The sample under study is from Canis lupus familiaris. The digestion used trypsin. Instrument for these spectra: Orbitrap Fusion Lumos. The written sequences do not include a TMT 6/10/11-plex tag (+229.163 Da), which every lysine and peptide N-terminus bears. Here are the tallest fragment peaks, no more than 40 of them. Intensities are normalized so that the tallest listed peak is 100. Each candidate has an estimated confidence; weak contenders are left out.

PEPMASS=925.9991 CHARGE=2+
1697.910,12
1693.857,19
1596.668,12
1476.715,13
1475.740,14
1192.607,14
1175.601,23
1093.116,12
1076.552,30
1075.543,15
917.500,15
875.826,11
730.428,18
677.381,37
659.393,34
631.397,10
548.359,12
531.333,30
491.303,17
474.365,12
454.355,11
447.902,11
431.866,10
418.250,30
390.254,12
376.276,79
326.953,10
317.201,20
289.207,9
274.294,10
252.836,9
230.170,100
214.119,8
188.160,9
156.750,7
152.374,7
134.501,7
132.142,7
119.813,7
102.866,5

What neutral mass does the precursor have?
With 1.00728 as the proton mass, (m/z − 1.00728) × 2 = 1849.984 Da.

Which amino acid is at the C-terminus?
Lysine (K).

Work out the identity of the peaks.
376.276 is y1, 491.303 is y2, 677.381 is y3, 1192.607 is y8, 317.201 is b1, 418.250 is b2, 531.333 is b3, 659.393 is b4, 730.428 is b5, 1075.543 is b8, 289.207 is a1, 390.254 is a2, 631.397 is a4, 230.170 is tag ion

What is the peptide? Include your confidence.
STLQASEEVWDK
Probability: 99%

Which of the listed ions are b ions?
b1, b2, b3, b4, b5 and b8.

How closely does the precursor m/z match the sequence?
Calculated m/z 925.9986 implies an error of +0.5 ppm.

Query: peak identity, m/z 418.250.
m/z 418.250, ion b2, the first 2 residues (ST), charge 1+.

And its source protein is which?
Dehydrogenase/reductase 2 (A0A8C0NIE6), residues 141 to 152.